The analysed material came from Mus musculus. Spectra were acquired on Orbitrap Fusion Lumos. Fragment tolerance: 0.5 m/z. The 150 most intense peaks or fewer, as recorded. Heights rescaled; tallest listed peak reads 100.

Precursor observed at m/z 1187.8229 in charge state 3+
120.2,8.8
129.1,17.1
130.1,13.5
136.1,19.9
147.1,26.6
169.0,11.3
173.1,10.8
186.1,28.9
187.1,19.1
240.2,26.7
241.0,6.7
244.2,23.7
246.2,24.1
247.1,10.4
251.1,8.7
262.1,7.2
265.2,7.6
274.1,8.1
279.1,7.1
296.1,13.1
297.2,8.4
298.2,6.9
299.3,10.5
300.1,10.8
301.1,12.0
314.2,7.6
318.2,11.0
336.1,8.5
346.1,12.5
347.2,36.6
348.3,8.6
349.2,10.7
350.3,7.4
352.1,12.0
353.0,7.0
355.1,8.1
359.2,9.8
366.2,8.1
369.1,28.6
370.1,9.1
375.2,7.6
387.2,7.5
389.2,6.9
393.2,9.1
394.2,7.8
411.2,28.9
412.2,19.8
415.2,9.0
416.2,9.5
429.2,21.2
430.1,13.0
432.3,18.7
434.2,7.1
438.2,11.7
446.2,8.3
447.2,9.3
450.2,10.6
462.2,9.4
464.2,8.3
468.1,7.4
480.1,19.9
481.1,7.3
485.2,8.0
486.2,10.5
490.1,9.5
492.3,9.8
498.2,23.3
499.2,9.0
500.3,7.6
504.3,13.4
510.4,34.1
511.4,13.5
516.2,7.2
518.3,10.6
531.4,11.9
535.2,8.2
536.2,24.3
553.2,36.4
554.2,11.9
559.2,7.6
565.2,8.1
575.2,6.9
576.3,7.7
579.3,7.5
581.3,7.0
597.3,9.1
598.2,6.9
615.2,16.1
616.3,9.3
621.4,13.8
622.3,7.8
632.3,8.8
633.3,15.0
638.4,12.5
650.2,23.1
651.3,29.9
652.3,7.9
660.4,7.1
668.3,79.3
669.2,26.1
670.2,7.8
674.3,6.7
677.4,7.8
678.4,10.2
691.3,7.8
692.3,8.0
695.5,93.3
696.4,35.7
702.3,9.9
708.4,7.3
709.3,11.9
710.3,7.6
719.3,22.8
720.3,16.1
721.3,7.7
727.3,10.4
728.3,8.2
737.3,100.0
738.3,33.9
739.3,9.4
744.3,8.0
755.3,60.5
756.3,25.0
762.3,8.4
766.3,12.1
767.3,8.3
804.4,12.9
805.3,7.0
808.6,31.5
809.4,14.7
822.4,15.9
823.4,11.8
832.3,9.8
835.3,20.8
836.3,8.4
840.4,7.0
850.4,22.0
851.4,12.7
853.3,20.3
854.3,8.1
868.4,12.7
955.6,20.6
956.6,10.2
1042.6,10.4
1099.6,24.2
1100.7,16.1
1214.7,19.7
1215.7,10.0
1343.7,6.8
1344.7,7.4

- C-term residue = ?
  Lysine, i.e. K.

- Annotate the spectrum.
  147.1 is y1 | 246.2 is y2 | 347.2 is y3 | 510.4 is y4 | 638.4 is y5 | 695.5 is y6 | 808.6 is y7 | 955.6 is y8 | 1042.6 is y9 | 1099.6 is y10 | 1214.7 is y11 | 240.2 is b2 | 369.1 is b3 | 536.2 is b4 | 651.3 is b5 | 766.3 is b6 | 853.3 is b7 | 621.4 is y5-NH3 | 677.4 is y6-H2O | 678.4 is y6-NH3 | 438.2 is b4-H3PO4 | 553.2 is b5-H3PO4 | 633.3 is b5-H2O | 668.3 is b6-H3PO4 | 755.3 is b7-H3PO4 | 835.3 is b7-H2O | 868.4 is b8-H3PO4 | 120.2 is immonium F | 136.1 is immonium Y | 370.1 is b3 isotope | 511.4 is y4 isotope | 554.2 is b5-H3PO4 isotope | 652.3 is b5 isotope | 669.2 is b6-H3PO4 isotope | 696.4 is y6 isotope | 756.3 is b7-H3PO4 isotope | 809.4 is y7 isotope | 854.3 is b7 isotope | 956.6 is y8 isotope | 1100.7 is y10 isotope | 1215.7 is y11 isotope

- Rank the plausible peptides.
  {"[Gln->pyro-Glu]-QQES[Phospho]DDSLVDYGEGGEGQFNEDGSFIGQYTVK": "98%"}

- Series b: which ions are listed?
  b2, b3, b4, b5, b6 and b7.

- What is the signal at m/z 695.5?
  m/z 695.5, ion y6, the last 6 residues (GQYTVK), charge 1+.

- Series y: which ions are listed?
  y1, y2, y3, y4, y5, y6, y7, y8, y9, y10 and y11.